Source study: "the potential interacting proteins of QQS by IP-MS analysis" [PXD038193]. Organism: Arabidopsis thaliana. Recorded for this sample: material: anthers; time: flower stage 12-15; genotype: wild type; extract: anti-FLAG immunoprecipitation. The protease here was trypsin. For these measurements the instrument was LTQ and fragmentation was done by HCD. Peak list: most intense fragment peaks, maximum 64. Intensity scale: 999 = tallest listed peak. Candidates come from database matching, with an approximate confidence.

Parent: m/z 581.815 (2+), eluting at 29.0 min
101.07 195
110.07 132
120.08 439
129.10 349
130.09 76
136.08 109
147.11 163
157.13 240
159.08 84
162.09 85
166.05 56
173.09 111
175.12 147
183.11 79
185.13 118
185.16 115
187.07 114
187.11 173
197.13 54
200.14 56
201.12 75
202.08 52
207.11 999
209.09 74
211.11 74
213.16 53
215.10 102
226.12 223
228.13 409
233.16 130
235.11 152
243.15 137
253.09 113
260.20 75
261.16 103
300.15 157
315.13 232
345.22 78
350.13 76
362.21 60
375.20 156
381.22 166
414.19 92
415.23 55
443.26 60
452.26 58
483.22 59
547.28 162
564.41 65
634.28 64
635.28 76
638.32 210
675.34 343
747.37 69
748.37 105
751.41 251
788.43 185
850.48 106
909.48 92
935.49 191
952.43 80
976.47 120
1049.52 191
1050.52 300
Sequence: INFIQSDAVR
Reliability: 0.99
Runners-up: -
PTMs: none
Chemical formula: C51H83N15O16
Monoisotopic mass: 1161.6142 Da
Explained intensity: 26%
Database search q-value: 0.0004
Measured neutral mass: 1161.615 Da
Stretches of unproven order: I1-N2, S6-D7, A8-V9
Annotated peaks: Imm-Q 101.07; Imm-F 120.08; y1 175.12; a2 200.14; b2-NH3 211.11; b2 228.13; y3 345.22; b3 375.20; y5 547.28; y6 675.34; y7 788.43; y8 935.49